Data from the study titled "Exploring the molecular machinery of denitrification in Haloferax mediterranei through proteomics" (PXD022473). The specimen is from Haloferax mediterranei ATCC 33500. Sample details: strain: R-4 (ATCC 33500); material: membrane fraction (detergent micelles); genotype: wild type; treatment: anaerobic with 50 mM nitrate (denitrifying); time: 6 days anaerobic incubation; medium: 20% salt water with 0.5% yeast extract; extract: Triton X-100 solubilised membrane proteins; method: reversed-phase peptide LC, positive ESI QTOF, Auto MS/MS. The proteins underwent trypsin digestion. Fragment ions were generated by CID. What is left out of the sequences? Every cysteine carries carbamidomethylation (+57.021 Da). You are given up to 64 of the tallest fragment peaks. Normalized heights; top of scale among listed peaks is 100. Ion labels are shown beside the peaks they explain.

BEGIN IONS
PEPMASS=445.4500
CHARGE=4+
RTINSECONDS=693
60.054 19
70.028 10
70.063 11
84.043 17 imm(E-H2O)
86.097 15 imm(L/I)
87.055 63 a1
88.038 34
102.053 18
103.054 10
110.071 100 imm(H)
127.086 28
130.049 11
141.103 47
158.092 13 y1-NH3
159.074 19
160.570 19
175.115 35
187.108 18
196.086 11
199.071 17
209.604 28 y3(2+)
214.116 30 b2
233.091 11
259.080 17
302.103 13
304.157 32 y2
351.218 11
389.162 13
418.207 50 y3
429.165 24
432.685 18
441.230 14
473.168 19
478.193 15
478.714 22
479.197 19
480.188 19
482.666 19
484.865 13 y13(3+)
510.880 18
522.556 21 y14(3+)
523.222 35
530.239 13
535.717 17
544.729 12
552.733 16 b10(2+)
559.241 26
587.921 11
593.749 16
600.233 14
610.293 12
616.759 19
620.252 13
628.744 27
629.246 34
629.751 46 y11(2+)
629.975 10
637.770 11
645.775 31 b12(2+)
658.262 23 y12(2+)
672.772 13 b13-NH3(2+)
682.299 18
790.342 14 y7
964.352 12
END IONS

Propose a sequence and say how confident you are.
NVIHGSDHEDEGANER (very strong)

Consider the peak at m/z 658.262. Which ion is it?
The annotation at m/z 658.262 is y12(2+), which stands for the last 12 residues (GSDHEDEGANER), charge 2+.

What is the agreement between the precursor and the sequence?
Theory gives m/z 445.4477; the error is then +5.2 ppm.

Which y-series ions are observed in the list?
y2, y3, y7, y11, y12, y13 and y14.